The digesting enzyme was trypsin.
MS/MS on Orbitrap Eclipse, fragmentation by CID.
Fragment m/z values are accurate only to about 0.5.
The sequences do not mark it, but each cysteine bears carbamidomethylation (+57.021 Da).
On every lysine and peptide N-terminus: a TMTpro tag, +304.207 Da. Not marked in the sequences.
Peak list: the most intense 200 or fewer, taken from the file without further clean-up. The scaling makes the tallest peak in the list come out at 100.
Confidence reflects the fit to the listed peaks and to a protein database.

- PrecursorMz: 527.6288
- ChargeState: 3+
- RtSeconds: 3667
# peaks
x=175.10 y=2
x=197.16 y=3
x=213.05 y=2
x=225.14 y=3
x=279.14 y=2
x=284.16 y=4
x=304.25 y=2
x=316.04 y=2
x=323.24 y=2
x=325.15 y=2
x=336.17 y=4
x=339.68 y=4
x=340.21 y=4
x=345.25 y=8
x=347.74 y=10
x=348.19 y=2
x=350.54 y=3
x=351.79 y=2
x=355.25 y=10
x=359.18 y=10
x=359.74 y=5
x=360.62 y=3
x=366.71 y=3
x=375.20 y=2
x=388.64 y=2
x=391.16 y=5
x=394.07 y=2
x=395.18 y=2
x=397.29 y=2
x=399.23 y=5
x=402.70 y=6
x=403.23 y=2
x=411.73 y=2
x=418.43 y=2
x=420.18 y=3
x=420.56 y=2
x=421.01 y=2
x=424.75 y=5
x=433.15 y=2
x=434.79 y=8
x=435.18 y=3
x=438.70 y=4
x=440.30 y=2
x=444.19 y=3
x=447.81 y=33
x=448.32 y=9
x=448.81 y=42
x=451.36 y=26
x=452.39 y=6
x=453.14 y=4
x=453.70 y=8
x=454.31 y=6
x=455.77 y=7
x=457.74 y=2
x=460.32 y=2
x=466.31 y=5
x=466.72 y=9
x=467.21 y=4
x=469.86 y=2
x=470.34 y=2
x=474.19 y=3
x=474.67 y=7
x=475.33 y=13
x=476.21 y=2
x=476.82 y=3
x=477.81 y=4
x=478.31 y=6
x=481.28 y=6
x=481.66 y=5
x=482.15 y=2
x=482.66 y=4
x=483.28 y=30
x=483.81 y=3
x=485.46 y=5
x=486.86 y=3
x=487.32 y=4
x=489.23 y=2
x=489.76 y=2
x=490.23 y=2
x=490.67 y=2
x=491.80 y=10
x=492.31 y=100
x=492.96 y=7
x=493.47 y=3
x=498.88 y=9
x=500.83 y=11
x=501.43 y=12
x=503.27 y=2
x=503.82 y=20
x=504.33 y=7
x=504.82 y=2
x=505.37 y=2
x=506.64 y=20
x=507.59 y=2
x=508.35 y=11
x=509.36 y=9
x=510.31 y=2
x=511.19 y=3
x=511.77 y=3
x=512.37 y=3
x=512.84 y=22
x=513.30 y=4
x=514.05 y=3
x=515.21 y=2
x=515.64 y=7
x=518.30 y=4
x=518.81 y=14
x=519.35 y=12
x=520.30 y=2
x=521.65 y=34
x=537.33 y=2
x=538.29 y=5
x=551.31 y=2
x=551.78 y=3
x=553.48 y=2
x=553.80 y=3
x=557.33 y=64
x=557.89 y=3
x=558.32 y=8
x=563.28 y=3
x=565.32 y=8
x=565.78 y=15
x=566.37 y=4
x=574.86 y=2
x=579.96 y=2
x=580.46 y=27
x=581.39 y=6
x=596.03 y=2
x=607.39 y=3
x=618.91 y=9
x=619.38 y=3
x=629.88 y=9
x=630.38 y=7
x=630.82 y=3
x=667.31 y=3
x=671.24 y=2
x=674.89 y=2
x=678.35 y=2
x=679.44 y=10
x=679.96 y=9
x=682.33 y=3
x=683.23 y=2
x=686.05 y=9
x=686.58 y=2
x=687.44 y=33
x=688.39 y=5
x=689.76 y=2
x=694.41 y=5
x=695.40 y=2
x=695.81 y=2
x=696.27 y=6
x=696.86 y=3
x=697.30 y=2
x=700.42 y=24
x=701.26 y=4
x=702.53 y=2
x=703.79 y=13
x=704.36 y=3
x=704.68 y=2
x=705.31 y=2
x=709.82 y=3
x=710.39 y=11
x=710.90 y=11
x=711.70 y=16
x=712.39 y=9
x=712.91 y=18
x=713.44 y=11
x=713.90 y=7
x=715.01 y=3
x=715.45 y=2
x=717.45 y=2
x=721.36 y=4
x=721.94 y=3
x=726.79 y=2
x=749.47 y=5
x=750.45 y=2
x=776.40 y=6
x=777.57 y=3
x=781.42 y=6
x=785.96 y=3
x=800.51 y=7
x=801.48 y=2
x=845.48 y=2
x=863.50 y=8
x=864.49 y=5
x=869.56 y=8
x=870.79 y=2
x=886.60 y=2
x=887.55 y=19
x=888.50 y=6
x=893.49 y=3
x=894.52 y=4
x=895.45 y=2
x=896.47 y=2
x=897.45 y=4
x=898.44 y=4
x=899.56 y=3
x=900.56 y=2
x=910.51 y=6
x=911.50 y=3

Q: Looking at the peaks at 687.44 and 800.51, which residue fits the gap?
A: The peaks are 113.07 apart, matching leucine or isoleucine (L/I) with residue mass 113.08.

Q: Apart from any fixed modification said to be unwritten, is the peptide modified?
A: No, none to report.

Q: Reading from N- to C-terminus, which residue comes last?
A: R, arginine.

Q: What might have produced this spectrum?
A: GLPDLSHPDAVR
Probability correct: 99%
Other candidates: none close

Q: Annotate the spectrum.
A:
y5: 557.33
p-H2O(3+): 521.65
y8(2+): 447.81
b4: 687.44
b7(2+): 512.84
b7-H2O(2+): 503.82
b6: 887.55
b2: 475.33
b11(2+): 703.79
y6(2+): 347.74
b9(2+): 618.91
y3: 345.25
b6-H2O: 869.56
b5: 800.51
b6+i: 888.50
y7: 781.42
y6: 694.41
b4+i: 688.39
y8: 894.52
y8+i: 895.45
y6+i: 695.40
y4: 460.32
b2+i: 476.21
b5+i: 801.48

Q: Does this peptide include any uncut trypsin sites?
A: No.

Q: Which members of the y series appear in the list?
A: y3, y4, y5, y6, y7 and y8.

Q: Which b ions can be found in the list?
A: b2, b4, b5, b6, b7, b9 and b11.

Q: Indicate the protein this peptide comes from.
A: Signal transduction response regulator / Disease resistance domain-containing protein (KY5_3759, A0A291QBB7), residues 1002 to 1013.